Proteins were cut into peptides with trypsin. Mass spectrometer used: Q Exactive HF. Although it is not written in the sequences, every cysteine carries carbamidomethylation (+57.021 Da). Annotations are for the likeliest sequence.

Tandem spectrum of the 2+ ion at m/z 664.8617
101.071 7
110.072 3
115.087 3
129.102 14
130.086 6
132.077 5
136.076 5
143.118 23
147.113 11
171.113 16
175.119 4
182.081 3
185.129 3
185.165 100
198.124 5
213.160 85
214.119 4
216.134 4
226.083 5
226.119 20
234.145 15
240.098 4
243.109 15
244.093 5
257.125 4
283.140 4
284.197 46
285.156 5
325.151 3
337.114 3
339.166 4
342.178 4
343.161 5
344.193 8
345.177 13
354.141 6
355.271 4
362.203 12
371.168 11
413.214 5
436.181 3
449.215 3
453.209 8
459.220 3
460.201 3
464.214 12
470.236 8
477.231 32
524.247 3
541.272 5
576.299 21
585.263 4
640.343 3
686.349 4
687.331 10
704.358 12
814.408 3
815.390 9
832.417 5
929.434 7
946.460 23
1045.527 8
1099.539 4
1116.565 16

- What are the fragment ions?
  y(1) +K (147.11), y(2) +S (234.15), y(3) +Q (362.20), y(4) +D (477.23), y(5) +V (576.30), y(6) +Q (704.36), y(7) +Q (832.42), y(8) +N (946.46), y(9) +V (1045.53), y(10) +A (1116.57), b(2) +IV (213.16), b(3) +A (284.20), y(1)-H2O (129.10), y(1)-NH3 (130.09), y(2)-H2O (216.13), y(3)-H2O (344.19), y(3)-NH3 (345.18), y(4)-H2O (459.22), y(4)-NH3 (460.20), y(6)-H2O (686.35), y(6)-NH3 (687.33), y(7)-H2O (814.41), y(7)-NH3 (815.39), y(8)-NH3 (929.43), y(10)-NH3 (1099.54), a(2) (185.17), int VA-CO (143.12), int VA (171.11), int VN (214.12), int NQ (243.11), int DQ (244.09), int QQ (257.13), int AVN (285.16), int VNQ (342.18), int QVD (343.16), int NQQ (371.17), int AVNQ (413.21), int VNQQ (470.24), imm(Q) (101.07)

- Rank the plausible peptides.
  IVAVNQQVDQSK (almost certain)